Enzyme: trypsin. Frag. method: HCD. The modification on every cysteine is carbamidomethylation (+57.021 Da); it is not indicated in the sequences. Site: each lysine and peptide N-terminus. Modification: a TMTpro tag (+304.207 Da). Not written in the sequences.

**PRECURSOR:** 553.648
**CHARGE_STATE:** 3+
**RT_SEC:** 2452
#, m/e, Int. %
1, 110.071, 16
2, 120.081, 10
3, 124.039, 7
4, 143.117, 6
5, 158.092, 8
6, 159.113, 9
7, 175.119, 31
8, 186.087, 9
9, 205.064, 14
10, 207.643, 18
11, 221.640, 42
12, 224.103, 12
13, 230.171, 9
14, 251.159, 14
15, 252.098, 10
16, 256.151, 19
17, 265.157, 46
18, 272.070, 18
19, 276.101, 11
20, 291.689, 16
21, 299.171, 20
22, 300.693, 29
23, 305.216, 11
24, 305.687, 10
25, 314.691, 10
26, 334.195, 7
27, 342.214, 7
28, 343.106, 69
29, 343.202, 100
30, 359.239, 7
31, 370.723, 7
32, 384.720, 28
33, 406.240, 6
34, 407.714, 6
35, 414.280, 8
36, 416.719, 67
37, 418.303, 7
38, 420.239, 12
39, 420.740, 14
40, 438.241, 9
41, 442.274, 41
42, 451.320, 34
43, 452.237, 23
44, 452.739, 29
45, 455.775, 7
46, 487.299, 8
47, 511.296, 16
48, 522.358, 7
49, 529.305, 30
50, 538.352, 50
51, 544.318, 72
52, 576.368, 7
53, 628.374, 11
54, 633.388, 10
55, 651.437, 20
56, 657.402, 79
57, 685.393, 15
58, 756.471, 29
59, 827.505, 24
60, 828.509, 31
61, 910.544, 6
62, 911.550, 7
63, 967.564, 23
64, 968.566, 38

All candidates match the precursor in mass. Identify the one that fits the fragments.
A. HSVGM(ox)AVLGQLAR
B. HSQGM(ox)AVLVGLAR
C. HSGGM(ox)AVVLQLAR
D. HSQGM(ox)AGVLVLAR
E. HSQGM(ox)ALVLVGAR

Pick A, HSVGM(ox)AVLGQLAR. Matched b and y ions by option: 17 for A, 6 for B, 8 for C, 6 for D and 5 for E.

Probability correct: 99%
Peak annotations: {"175.119": "y1", "359.239": "y3", "487.299": "y4", "544.318": "y5", "657.402": "y6", "756.471": "y7", "827.505": "y8", "442.274": "b1", "221.640": "b1++", "529.305": "b2", "265.157": "b2++", "628.374": "b3", "314.691": "b3++", "685.393": "b4", "343.202": "b4++", "416.719": "b5++", "452.237": "b6++", "158.092": "y1-NH3", "342.214": "y3-NH3", "910.544": "y9-CH4SO", "967.564": "y10-CH4SO", "511.296": "b2-H2O", "256.151": "b2-H2O++", "305.687": "b3-H2O++", "334.195": "b4-H2O++", "407.714": "b5-H2O++", "414.280": "a1", "186.087": "internal GQ", "205.064": "internal GM(ox)", "276.101": "internal GM(ox)A", "299.171": "internal LGQ", "110.071": "imm H", "305.216": "cleaved tag", "911.550": "y9-CH4SO isotope"}